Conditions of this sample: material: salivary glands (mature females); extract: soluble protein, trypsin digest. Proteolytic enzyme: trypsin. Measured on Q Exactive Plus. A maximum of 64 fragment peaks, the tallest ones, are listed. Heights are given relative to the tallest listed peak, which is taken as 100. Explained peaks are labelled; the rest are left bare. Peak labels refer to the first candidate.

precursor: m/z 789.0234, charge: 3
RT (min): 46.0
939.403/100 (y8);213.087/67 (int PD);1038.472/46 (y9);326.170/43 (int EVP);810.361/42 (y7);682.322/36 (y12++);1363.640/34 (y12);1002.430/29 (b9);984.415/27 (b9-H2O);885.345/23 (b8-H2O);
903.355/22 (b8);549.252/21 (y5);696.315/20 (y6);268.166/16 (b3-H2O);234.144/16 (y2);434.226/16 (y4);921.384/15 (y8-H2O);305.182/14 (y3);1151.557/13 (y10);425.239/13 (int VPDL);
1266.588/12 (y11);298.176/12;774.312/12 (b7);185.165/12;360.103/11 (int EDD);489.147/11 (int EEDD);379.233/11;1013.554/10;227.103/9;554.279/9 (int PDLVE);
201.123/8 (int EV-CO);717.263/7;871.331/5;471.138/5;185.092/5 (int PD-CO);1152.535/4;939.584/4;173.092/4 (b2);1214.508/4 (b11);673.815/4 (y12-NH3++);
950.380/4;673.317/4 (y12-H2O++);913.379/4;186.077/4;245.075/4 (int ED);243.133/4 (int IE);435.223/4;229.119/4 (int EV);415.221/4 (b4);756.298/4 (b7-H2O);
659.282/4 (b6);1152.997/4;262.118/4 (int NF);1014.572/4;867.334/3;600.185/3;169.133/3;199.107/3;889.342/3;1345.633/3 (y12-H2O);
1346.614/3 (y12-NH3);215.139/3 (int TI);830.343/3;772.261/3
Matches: {"ATIEEDDEVPDLVENFDEASK": "99%"}
Calculated mass: 2364.0493 Da | Precursor mass error: -0.4 ppm | Bond coverage: 16 of 20 | Measured neutral mass: 2364.048 Da | Order not fixed by the main ion series: A1-T2, I3-E4, E5-D6, S20-K21